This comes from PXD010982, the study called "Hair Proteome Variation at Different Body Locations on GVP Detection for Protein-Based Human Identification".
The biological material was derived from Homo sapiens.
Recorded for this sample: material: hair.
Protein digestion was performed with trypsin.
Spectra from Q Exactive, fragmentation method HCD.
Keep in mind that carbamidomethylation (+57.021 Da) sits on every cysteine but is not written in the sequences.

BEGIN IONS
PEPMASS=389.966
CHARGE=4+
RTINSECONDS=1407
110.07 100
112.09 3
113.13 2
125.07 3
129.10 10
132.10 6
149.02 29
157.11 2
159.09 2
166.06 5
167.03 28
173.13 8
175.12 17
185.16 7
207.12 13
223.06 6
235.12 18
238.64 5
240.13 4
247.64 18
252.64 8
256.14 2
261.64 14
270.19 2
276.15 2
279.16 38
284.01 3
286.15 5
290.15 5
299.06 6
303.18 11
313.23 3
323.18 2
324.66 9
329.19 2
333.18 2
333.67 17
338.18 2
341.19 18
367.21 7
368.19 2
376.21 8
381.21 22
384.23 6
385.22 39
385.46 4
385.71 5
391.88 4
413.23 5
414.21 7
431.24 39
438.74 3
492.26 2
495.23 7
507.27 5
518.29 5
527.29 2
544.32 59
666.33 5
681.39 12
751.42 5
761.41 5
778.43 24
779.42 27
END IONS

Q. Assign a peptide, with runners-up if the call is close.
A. RIN[Deamidated]HGSLPHLQQR
Probability: 0.95

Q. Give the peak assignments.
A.
| m/z | ion |
|---|---|
| 110.07 | immonium H |
| 112.09 | immonium R-NH3 |
| 157.11 | y1-H2O |
| 175.12 | y1 |
| 207.12 | PH-CO internal |
| 235.12 | PH internal |
| 252.64 | b4-H2O++ |
| 261.64 | b4++ |
| 270.19 | b2 |
| 286.15 | y2-NH3 |
| 290.15 | b5++ |
| 303.18 | y2 |
| 324.66 | b6-H2O++ |
| 333.67 | b6++ |
| 341.19 | y5++ |
| 367.21 | b3-H2O |
| 368.19 | b3-NH3 |
| 376.21 | b10+++ |
| 381.21 | b7-H2O++ |
| 385.22 | b3 |
| 385.46 | parent-H2O++++ |
| 385.71 | parent-NH3++++ |
| 413.23 | y3-H2O |
| 414.21 | y3-NH3 |
| 431.24 | y3 |
| 438.74 | b8++ |
| 507.27 | b9++ |
| 518.29 | y9++ |
| 527.29 | y4-NH3 |
| 544.32 | y4 |
| 666.33 | b6 |
| 751.42 | a7 |
| 761.41 | b7-H2O |
| 778.43 | y6 |
| 779.42 | b7 |

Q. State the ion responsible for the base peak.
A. m/z 110.07 is due to immonium H, that is, the immonium ion of histidine.

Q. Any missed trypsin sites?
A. n = 1; after R1.

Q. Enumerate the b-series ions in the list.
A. b2, b3, b4, b5, b6, b7, b8, b9 and b10.